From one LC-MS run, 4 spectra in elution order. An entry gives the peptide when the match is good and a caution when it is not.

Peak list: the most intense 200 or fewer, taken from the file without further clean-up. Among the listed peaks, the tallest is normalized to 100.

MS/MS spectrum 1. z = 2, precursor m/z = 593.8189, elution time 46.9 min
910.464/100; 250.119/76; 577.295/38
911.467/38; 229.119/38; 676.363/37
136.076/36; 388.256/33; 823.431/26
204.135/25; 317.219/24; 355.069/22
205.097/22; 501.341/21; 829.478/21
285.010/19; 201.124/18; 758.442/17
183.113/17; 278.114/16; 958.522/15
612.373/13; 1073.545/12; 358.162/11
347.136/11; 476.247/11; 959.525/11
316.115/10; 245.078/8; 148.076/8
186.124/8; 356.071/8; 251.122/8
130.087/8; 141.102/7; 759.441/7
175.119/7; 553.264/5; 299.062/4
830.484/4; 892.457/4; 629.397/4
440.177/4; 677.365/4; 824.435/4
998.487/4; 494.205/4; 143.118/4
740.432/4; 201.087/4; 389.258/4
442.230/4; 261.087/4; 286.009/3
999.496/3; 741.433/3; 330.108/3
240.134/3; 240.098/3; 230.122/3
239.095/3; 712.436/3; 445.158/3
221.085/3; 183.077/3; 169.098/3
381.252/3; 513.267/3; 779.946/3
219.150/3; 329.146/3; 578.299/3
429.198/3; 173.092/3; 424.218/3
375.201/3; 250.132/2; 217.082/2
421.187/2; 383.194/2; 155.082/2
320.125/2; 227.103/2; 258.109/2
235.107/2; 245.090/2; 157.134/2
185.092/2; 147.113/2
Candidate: no confident match

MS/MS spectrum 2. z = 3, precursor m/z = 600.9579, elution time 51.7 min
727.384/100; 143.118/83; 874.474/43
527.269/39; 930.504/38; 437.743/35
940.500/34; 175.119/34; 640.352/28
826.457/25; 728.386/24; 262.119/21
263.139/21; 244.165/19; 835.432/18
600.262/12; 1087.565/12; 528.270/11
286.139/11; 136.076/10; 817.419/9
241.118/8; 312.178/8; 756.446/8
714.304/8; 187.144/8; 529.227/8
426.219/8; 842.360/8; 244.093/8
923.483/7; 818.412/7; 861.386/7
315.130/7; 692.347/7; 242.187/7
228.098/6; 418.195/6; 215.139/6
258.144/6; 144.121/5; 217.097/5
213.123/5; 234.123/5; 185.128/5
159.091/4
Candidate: [+57.0215]-LDDQANFNVSLTNHR [0.70]
Fragment ions: {"143.118": "a1", "144.121": "a1 isotope", "175.119": "y1", "187.144": "internal LT-28", "215.139": "internal LT", "234.123": "internal NF-28", "244.093": "internal DQ", "258.144": "a2", "262.119": "internal NF", "286.139": "b2", "312.178": "y2", "315.130": "internal DQA", "426.219": "y3", "527.269": "y4", "528.270": "y4 isotope", "529.227": "b4", "640.352": "y5", "692.347": "y12-17^2+", "714.304": "b6", "727.384": "y6", "728.386": "y6 isotope", "826.457": "y7", "861.386": "b7", "923.483": "y8-17", "940.500": "y8", "1087.565": "y9"}

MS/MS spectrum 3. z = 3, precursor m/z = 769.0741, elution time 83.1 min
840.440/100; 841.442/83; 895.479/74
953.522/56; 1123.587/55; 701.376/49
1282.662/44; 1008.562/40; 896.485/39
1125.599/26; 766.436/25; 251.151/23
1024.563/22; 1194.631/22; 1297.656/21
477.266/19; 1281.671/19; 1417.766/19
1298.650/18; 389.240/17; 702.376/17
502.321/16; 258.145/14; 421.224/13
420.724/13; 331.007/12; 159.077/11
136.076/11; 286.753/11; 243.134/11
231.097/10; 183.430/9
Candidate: IHFGATGK[+27.9949]LASADIETYLLEK [0.90]
Chemical formula: C105H165N25O33; Calculated monoisotopic mass: 2304.2002 Da; Precursor error: +0.1 ppm; Residues whose order the peaks leave open: I1-H2, F3-K8, T16-Y17, L19-K21
Fragment ions: {"136.076": "Imm-Y", "159.077": "internal TG", "231.097": "internal ET", "243.134": "internal IE", "251.151": "b2", "258.145": "y2-18", "389.240": "y3", "420.724": "b8^2+", "421.224": "b8^2+ isotope", "477.266": "b9^2+", "502.321": "y4", "766.436": "y6", "840.440": "b8", "841.442": "b8 isotope", "895.479": "y7", "896.485": "y7 isotope", "953.522": "b9", "1008.562": "y8", "1024.563": "b10", "1123.587": "y9", "1194.631": "y10", "1281.671": "y11", "1297.656": "b13", "1298.650": "b13 isotope"}

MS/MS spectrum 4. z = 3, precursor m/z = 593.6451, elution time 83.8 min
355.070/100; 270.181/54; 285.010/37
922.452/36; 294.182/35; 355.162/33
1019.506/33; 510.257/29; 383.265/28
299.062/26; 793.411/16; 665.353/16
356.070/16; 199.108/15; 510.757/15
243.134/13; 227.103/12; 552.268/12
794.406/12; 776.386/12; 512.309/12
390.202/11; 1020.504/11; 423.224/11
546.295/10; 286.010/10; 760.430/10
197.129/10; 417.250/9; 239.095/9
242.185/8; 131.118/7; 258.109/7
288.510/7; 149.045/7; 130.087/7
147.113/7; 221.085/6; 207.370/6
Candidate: IK[+27.9949]IEFTPEQIEEFK [0.65]; [+27.9949]-IKIEFTPEQIEEFK [0.20]
These differ only in where the modification sits.
Protein: Myosin light chain 3 (Myl3, P09542); Organism: Mus musculus
Fragment ions, taking the likeliest candidate: {"130.087": "y1-17", "147.113": "y1", "199.108": "internal TP", "227.103": "internal PE", "242.185": "a2", "243.134": "internal IE", "258.109": "internal EQ", "270.181": "b2", "294.182": "y2", "355.162": "internal PEQ", "383.265": "b3", "390.202": "internal IEF", "423.224": "y3", "510.257": "y8^2+", "510.757": "y8^2+ isotope", "512.309": "b4", "546.295": "internal K[+27.9949]IEF", "552.268": "y4", "665.353": "y5", "760.430": "b6", "776.386": "y6-17", "793.411": "y6", "922.452": "y7", "1019.506": "y8", "1020.504": "y8 isotope"}

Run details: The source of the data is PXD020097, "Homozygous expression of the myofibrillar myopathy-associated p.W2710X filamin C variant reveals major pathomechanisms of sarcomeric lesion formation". The biological source of the sample is Mus musculus. Sample conditions: material: soleus muscle fiber sarcoplasm, laser-microdissected; extract: tryptic digest. The protein sample was treated with trypsin for digestion. Analysis was carried out on Q Exactive.